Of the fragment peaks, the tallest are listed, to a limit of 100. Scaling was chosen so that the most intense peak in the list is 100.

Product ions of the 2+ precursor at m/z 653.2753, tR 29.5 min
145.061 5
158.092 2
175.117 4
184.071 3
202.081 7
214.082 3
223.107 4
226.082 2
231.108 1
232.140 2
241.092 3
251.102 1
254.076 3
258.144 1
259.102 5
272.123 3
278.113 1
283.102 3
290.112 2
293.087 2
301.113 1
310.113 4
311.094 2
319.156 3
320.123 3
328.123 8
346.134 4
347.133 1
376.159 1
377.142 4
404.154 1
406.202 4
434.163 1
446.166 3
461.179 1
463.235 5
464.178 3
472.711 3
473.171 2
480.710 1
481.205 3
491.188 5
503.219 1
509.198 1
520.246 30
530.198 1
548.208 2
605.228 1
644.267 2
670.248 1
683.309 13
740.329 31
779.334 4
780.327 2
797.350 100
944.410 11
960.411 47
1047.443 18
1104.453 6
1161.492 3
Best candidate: SGGGSYGGYGGSSGR
Conf.: very strong, 99%
Modified residues: none
Molecular formula: C52H76N18O22
Calculated mass: 1304.5382 Da
Precursor error: -1.6 ppm
Share of listed intensity explained: 80%
Bonds covered: 11 of 14
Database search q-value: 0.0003
Peak labels:
mz,ion
145.061,b2
158.092,y1-NH3
175.117,y1
184.071,b3-H2O
202.081,b3
223.107,internal-SY-CO
231.108,a4
232.140,y2
241.092,b4-H2O
251.102,internal-SY
259.102,b4
278.113,internal-YGG
328.123,b5-H2O
346.134,b5
406.202,y4
480.710,y10++
481.205,a6
491.188,b6-H2O
503.219,y6-NH3
509.198,b6
520.246,y6
548.208,b7-H2O
605.228,b8-H2O
644.267,precursor-H2O++
683.309,y7
740.329,y8
779.334,y9-H2O
780.327,y9-NH3
797.350,y9
960.411,y10
1047.443,y11
1161.492,y13

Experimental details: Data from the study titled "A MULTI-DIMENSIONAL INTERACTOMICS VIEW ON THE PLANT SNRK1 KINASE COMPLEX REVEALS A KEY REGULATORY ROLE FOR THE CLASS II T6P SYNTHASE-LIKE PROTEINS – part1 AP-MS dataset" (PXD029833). The sample material stems from Arabidopsis thaliana. enzyme=trypsin.